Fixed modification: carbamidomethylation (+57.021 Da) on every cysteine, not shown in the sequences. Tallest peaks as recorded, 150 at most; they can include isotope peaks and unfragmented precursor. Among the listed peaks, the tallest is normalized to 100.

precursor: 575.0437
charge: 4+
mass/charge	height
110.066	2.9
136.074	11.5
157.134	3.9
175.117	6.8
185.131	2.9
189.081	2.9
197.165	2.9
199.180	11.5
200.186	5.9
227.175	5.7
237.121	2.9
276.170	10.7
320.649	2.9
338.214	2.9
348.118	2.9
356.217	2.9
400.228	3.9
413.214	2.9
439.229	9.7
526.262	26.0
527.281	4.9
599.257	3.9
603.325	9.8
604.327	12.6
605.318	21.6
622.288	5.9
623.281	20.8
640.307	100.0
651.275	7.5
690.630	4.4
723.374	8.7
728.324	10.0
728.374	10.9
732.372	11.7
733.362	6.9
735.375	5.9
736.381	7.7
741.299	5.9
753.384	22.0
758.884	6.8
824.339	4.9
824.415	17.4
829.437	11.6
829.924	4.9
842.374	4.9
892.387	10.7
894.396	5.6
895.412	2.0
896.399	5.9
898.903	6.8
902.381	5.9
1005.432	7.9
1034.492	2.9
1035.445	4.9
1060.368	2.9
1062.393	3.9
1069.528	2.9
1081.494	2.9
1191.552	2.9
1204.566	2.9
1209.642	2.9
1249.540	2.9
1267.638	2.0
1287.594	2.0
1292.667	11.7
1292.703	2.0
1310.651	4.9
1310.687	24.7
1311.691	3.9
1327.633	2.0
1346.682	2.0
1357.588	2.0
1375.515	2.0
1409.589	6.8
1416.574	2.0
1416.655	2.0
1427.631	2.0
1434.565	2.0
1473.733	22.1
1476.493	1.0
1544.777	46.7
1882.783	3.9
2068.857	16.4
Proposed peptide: KLNIPRDEQDTYAINSYTR (near certain, 99%)
Formula: C99H157N29O34 | Cleavages seen: 9 of 18 | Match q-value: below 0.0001 | Protein match: Acetyl-CoA acetyltransferase, mitochondrial (ACAT1, A0A4X1UYA3) | Order taken from the database: K1-D10
Fragment annotation: 136.074 imm(Y) | 157.134 int(AI-CO) | 175.117 y1 | 185.131 int(AI) | 276.170 y2 | 338.214 b3-H2O | 439.229 y3 | 526.262 y4 | 605.318 b10^2+ | 622.288 y5-H2O | 623.281 y5-NH3 | 640.307 y5 | 728.374 b12-H2O^2+ | 735.375 y6-H2O | 753.384 y6 | 824.415 y7 | 829.437 b14^2+ | 1209.642 b10 | 1292.667 b11-H2O | 1310.687 b11 | 1311.691 b11 iso1 | 1473.733 b12 | 1544.777 b13

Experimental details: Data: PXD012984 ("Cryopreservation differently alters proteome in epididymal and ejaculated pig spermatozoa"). The material is from Sus scrofa domesticus. Sample details: material: spermatozoa. For digestion, trypsin was used. The experiment used TripleTOF 5600 as its mass spectrometer.